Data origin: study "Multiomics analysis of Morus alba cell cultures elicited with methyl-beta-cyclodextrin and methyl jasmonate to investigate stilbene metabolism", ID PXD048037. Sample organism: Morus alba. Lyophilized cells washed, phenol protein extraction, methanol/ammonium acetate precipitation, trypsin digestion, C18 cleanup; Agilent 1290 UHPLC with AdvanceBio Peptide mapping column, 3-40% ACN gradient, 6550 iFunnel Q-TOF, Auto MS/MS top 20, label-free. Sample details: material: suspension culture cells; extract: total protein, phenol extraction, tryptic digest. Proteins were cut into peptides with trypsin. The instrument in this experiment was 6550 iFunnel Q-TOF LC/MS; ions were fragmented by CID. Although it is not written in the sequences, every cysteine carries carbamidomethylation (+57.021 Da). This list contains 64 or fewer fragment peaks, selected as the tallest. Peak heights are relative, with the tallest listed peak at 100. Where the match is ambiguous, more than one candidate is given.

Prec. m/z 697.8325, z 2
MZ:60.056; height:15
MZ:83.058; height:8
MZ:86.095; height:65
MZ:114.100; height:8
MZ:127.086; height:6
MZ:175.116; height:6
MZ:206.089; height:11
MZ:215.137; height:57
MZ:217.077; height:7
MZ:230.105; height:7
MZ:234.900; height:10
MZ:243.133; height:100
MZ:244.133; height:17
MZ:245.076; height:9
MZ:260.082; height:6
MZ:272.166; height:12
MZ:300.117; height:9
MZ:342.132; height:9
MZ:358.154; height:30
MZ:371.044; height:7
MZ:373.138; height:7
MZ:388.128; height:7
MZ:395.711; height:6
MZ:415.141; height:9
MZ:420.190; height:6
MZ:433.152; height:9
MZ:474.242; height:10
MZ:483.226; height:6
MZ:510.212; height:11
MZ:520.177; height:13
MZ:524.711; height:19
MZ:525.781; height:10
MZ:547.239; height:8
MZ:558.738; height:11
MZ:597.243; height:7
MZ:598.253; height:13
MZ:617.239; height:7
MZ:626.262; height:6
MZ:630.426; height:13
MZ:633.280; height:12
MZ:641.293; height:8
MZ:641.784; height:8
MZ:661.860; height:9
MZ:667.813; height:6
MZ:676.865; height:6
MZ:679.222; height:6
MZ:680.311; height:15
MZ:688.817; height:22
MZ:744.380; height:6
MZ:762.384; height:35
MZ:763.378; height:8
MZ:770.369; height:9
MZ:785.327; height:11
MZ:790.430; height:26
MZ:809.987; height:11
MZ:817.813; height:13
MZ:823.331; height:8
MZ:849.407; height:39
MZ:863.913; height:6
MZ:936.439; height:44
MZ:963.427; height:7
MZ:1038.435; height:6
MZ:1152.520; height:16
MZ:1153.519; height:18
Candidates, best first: {"IEDTSSPEDVFR": "90%"}
Mods: none
Formula: C59H91N15O24
Explained intensity: 51%
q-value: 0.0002
Measured neutral mass: 1393.650 Da
Order not shown by the fragments: P7-F11
Peak identities:
175.116 → y1
762.384 → y6
849.407 → y7
936.439 → y8
1152.520 → y10
641.293 → y11++
243.133 → b2
358.154 → b3
633.280 → b6
744.380 → y6-H2O
215.137 → a2
688.817 → parent-H2O++
245.076 → ED internal
433.152 → EDTS internal
86.095 → L/I immonium
1153.519 → y10 iso1